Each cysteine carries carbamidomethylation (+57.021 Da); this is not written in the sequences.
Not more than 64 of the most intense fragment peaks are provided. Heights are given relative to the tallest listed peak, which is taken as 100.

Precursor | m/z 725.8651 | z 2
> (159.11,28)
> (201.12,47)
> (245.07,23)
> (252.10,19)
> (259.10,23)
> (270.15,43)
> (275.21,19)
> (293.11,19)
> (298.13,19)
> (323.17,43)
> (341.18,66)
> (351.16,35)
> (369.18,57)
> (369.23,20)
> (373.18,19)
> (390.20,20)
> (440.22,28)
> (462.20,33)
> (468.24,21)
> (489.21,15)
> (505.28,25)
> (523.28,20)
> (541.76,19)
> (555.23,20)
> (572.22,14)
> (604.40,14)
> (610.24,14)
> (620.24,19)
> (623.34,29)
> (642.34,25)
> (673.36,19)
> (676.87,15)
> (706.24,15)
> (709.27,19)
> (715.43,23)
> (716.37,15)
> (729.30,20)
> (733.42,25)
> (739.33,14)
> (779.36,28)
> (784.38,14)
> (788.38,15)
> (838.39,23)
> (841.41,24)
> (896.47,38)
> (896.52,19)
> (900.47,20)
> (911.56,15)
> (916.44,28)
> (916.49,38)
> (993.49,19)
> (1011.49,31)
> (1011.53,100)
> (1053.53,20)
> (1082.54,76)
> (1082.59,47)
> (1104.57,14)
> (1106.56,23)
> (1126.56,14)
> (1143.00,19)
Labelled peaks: 252.10: b3-H2O, 341.18: a4, 351.16: b4-H2O, 369.18: b4, 440.22: y7-NH3^2, 555.23: b6, 716.37: y6-NH3, 733.42: y6, 896.47: y7, 993.49: y8-H2O, 1011.49: y8, 1082.54: y9
Matches:
1) [Gln->pyro-Glu]-QASVADYEETVKK | high, 90%
Modified residues: cyclisation to pyroglutamate on the N-terminus; Molecular formula: C63H99N15O24; Mass error: +11.6 ppm; Bond coverage: 4 of 12; From protein: Alpha-aminoadipic semialdehyde dehydrogenase (ALDH7A1, P49419); Precursor neutral mass: 1449.716 Da; Residues the ladder does not order: Q1-V4, E8-K13

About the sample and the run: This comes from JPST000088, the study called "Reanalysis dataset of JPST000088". This one is from Homo sapiens. enzyme=trypsin. MS instrument: TripleTOF 5600.